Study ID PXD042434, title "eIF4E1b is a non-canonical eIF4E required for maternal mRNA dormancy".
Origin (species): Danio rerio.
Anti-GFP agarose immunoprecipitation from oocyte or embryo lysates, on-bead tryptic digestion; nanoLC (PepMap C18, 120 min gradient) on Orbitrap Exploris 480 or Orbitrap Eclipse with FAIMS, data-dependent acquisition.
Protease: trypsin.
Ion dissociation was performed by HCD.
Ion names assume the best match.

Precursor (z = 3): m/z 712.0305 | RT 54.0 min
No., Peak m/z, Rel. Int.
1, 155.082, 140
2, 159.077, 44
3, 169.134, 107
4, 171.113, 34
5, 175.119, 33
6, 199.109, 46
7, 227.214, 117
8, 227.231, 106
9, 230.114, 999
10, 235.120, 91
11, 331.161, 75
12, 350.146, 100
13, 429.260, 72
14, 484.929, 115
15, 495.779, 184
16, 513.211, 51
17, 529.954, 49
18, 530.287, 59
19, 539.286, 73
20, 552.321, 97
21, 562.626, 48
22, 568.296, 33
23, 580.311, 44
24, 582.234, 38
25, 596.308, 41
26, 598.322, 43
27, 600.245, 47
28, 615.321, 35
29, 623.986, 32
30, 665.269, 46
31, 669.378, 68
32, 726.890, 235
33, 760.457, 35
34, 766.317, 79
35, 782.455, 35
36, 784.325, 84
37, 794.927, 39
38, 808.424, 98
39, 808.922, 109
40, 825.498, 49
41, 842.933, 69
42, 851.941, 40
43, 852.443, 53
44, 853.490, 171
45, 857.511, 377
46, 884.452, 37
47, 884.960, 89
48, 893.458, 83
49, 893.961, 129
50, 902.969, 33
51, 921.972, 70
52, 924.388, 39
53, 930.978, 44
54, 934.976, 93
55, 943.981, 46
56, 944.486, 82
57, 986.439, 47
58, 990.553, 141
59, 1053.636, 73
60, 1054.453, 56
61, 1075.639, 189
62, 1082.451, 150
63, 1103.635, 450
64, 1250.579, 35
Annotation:
230.114 → y3 +PGG
331.161 → y4 +T
782.455 → b7
853.490 → b8 +A
990.553 → b9 +H
495.779 → b9(2+)
1103.635 → b10 +L
552.321 → b10(2+)
669.378 → b12(2+) +PH
726.890 → b13(2+) +D
808.424 → b14(2+) +Y
851.941 → b15(2+) +S
842.933 → b15-H2O(2+)
893.458 → b16-H2O(2+)
943.981 → b17-H2O(2+)
825.498 → a8
1075.639 → a10
155.082 → int(PG)
171.113 → int(TP-CO)
199.109 → int(TP)
235.120 → int(PH)
350.146 → int(PHD)
513.211 → int(PHDY)
600.245 → int(PHDYS)
808.922 → b14(2+)+i
852.443 → b15(2+)+i
893.961 → b16-H2O(2+)+i
944.486 → b17-H2O(2+)+i
What it could be:
1. RVILNDAAHLPHDYSTTPGG - very high, 99%
Modified residues: none | Calculated mass: 2133.0603 Da | Precursor mass error: +4.4 ppm | Matched intensity: 61% | Backbone bonds with an ion: 10 of 19 | Species: Danio rerio | Observed mass: 2133.070 Da | Residues the ladder does not order: R1-A7, P11-H12, P18-G20